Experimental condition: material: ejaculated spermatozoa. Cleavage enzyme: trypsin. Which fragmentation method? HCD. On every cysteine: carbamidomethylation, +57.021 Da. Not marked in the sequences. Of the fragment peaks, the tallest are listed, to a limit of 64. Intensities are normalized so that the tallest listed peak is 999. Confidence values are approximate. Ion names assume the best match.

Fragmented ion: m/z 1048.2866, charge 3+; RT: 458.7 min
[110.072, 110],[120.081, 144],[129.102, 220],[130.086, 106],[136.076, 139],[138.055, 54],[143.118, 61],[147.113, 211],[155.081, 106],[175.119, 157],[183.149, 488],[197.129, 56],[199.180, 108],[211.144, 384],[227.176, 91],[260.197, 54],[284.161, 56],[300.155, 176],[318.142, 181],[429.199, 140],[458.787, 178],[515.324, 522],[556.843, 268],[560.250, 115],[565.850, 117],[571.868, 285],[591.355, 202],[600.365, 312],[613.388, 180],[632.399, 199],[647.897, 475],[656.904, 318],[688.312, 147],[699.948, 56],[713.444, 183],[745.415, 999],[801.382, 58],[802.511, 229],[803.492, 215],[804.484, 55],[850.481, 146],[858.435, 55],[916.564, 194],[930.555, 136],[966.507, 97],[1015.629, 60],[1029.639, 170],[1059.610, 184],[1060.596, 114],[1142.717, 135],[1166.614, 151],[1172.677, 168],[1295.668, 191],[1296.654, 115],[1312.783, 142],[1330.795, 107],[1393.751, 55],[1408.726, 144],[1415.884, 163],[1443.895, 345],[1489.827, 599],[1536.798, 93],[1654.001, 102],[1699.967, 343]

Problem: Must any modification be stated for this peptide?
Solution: None.

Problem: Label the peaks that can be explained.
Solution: 147.113 -> y1 +K, 260.197 -> y2 +I, 632.399 -> y6, 802.511 -> y8 +GI, 930.555 -> y9 +Q, 1059.610 -> y10 +E, 1172.677 -> y11 +L, 1489.827 -> y14 +PGY, 745.415 -> y14 2+, 1699.967 -> y16 +PL, 850.481 -> y16 2+, 211.144 -> b2 +LP, 803.492 -> b7, 916.564 -> b8 +I, 458.787 -> b8 2+, 1029.639 -> b9 +L, 515.324 -> b9 2+, 1142.717 -> b10 +L, 571.868 -> b10 2+, 1330.795 -> b12 +TS, 1443.895 -> b13 +L, 1654.001 -> b15 +PL, 129.102 -> y1-H2O, 130.086 -> y1-NH3, 613.388 -> b11-H2O 2+, 1312.783 -> b12-H2O, 656.904 -> b12-H2O 2+, 713.444 -> b13-H2O 2+, 183.149 -> a2, 155.081 -> internal PG, 199.180 -> internal IL-CO, 227.176 -> internal IL, 318.142 -> internal PGY, 136.076 -> Imm-Y

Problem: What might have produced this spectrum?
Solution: LPPLREPILLTSLPLPGYLEQGIATSLIK (confidence 0.99)

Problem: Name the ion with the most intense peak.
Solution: It is y14 2+ at m/z 745.415: the last 14 residues (PGYLEQGIATSLIK), charge 2+.

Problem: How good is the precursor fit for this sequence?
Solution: Expected m/z 1048.2878; deviation -1.2 ppm.